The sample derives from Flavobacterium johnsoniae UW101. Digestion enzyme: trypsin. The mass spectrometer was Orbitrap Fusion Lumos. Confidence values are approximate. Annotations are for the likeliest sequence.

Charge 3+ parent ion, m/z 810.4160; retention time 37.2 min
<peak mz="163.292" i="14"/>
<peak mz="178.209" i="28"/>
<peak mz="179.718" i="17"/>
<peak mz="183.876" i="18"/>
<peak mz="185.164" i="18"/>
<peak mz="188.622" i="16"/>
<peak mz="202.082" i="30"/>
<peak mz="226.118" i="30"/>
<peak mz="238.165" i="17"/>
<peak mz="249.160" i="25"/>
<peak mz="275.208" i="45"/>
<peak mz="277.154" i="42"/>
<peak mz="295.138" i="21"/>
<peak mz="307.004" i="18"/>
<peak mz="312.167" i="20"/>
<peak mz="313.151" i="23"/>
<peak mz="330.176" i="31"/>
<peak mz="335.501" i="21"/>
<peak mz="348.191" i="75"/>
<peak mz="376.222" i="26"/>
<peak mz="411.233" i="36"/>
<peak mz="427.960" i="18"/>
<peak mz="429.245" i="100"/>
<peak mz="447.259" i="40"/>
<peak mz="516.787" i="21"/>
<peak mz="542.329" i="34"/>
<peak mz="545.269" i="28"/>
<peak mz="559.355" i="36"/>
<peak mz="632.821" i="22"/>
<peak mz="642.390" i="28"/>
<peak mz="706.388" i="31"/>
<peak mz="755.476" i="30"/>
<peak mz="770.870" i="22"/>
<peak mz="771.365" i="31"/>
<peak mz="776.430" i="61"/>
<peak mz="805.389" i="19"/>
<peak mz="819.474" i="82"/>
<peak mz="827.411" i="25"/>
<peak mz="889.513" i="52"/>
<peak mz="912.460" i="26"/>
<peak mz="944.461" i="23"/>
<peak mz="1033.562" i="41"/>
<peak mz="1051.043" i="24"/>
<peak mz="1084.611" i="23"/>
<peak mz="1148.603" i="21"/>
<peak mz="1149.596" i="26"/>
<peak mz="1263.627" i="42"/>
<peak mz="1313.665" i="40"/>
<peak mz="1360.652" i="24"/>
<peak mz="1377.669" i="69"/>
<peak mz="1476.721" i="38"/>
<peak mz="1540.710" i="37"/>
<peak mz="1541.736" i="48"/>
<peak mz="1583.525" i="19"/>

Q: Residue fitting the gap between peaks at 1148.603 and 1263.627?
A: Gap of 115.024 observed, consistent with residue mass 115.027 for aspartate (D).

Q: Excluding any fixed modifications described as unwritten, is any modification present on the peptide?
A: Yes. On the peptide: oxidation on M16.

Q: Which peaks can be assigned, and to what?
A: 202.082 -> b2, 249.160 -> IY-28 internal, 275.208 -> y2, 277.154 -> IY internal, 312.167 -> b3-18, 313.151 -> b3-17, 330.176 -> b3, 348.191 -> IYA internal, 376.222 -> VIY internal, 411.233 -> b4-18, 429.245 -> b4, 447.259 -> VIYA internal, 542.329 -> b5, 559.355 -> y5, 642.390 -> y6-64, 706.388 -> y6, 755.476 -> y7-64, 770.870 -> y13^2, 771.365 -> y13^2 iso1, 776.430 -> b7, 819.474 -> y7, 827.411 -> y14^2, 889.513 -> b8, 912.460 -> y16-64^2, 944.461 -> y16^2, 1033.562 -> y9, 1148.603 -> y10, 1149.596 -> b10-17, 1263.627 -> y11, 1313.665 -> y12-64, 1360.652 -> y12-17, 1377.669 -> y12, 1476.721 -> y13-64

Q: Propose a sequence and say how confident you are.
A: SNKVIYAIYNDDDVLM(ox)NAVKK - very strong